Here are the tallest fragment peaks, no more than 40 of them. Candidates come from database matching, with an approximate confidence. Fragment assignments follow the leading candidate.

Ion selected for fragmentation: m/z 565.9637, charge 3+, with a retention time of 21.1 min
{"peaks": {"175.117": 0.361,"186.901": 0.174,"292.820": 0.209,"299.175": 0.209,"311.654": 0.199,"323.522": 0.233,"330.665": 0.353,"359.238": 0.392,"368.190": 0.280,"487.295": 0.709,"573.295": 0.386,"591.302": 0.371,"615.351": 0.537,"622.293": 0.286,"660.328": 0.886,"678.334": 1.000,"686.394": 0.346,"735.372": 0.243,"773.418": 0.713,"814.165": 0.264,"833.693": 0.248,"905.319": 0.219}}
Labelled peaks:
m/z 175.117: y1 +R
m/z 359.238: y3 +IA
m/z 487.295: y4 +Q
m/z 615.351: y5 +Q
m/z 686.394: y6 +A
m/z 773.418: y7 +S
m/z 622.293: b5
m/z 311.654: b5++
m/z 735.372: b6 +L
m/z 368.190: b6++
m/z 660.328: b12-H2O++
Ranked matches:
* LQHQDLSTSAQQIAR (confidence 99%)
Modified residues: none; Chemical formula: C70H118N24O25; Precursor mass error: -0.4 ppm; Matched intensity: 57%; Backbone bonds with an ion: 8 of 14; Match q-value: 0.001; Neutral mass: 1694.869 Da; Order taken from the database: L1-D5, S7-T8, I13-A14

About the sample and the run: Proteins were cut into peptides with trypsin. Fragmentation by HCD; spectra measured on Orbitrap Exploris 480.